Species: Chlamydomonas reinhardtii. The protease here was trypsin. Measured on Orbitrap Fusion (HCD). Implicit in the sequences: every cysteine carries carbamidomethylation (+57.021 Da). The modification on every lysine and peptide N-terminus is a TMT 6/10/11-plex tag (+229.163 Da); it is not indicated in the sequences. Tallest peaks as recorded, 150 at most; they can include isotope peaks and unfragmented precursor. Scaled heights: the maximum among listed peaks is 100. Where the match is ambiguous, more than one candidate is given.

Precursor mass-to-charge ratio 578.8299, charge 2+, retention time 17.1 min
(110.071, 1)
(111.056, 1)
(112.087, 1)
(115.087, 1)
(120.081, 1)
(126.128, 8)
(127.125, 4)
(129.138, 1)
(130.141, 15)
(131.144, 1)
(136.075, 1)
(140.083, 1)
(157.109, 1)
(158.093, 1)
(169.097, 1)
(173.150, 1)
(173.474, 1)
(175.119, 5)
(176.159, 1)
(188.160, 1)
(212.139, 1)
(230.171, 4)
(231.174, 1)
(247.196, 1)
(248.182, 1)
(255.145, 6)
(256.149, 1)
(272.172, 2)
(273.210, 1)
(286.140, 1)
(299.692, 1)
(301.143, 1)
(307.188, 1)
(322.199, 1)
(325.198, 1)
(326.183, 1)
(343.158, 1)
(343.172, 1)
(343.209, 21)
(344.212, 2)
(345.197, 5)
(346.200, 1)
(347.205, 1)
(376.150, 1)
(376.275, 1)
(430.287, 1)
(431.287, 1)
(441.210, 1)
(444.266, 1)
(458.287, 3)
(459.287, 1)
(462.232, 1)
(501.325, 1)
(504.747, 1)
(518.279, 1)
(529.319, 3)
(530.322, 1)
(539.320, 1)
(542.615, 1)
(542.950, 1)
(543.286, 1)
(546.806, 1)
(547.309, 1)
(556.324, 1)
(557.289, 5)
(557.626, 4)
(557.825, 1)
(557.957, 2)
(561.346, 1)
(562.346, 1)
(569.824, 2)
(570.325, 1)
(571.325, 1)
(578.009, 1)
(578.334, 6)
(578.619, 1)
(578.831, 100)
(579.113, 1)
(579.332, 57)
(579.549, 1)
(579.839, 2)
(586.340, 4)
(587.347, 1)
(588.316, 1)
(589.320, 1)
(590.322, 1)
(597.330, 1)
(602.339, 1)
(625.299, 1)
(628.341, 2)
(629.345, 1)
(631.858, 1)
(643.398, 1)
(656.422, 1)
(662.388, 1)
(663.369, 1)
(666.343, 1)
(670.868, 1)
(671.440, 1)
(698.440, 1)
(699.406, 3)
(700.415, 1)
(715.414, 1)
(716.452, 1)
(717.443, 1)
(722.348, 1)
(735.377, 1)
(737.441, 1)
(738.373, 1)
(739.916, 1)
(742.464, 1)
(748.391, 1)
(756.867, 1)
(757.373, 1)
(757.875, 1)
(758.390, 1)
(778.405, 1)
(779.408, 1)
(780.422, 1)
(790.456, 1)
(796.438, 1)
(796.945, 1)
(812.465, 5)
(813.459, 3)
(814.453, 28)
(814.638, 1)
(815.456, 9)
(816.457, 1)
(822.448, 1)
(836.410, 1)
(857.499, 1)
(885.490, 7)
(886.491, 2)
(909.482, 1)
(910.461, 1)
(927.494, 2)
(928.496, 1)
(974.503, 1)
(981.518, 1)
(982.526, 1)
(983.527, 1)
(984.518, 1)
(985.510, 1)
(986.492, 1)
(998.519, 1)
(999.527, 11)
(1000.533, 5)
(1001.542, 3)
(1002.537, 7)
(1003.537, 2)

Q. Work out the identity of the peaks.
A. 175.119 = y1; 272.172 = y2; 343.209 = y3; 628.341 = y6; 812.465 = y8; 345.197 = b1; 529.319 = b3; 586.340 = b4; 814.453 = b6; 885.490 = b7; 157.109 = y1-H2O; 158.093 = y1-NH3; 255.145 = y2-NH3; 325.198 = y3-H2O; 326.183 = y3-NH3; 441.210 = y4-NH3; 796.438 = b6-H2O; 430.287 = a2; 501.325 = a3; 857.499 = a7; 569.824 = p-H2O^2+; 578.831 = p^2+; 169.097 = AP internal; 286.140 = GLD internal; 112.087 = R-NH3 immonium; 230.171 = tag ion; 126.128 = reporter; 127.125 = reporter; 129.138 = reporter; 130.141 = reporter; 131.144 = reporter; 231.174 = tag ion 13C; 256.149 = y2-NH3 13C; 344.212 = y3 13C; 346.200 = b1 13C; 431.287 = a2 13C; 530.322 = b3 13C; 570.325 = p-H2O^2+ 13C; 579.332 = p^2+ 13C; 579.839 = p^2+ 13C2; 587.347 = b4 13C; 629.345 = y6 13C; 815.456 = b6 13C; 816.457 = b6 13C2; 886.491 = b7 13C

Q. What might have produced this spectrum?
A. DLAGLDAPR
Certainty: 99%

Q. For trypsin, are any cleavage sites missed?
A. Count: 0.